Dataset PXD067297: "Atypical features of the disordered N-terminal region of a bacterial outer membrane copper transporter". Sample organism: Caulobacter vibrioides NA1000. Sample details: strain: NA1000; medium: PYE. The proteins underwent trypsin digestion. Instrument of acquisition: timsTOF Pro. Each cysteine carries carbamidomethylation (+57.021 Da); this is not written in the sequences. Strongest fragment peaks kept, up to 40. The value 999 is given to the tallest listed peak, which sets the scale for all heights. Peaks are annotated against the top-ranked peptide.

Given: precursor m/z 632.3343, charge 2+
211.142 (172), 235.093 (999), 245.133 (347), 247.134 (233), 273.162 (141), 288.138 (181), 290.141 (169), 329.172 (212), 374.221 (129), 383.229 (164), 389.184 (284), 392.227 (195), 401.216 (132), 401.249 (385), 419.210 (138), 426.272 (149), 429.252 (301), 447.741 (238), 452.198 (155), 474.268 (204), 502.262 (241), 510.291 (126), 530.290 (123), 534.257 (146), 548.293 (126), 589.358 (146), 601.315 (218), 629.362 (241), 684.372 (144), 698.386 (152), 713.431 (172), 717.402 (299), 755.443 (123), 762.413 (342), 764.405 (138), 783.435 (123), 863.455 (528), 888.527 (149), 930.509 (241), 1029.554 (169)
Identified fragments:
m/z 235.09: y2 +SE
m/z 762.41: y7
m/z 863.46: y8 +T
m/z 288.14: b3 +GVM
m/z 401.22: b4 +I
m/z 502.26: b5 +T
m/z 783.44: b8 +PIA
m/z 930.51: b9 +F
m/z 534.26: y5-H2O
m/z 755.44: a8
m/z 383.23: int TPIA
m/z 429.25: int PIAF
Ranking:
  GVMITPIAFVSE (prob. 0.99)
PTMs: none
Molecular formula: C58H94N12O17S
Calculated mass: 1262.6581 Da
Error: -3.2 ppm
Intensity explained: 40%
Cleavages seen: 6 of 11
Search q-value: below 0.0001
Source protein: Ferrochelatase (hemH, B8GW40)
Protein's organism: Caulobacter vibrioides
Neutral mass: 1262.654 Da
Termini: one end was not made by the enzyme
Residues whose order the peaks leave open: G1-M3, P6-A8, S11-E12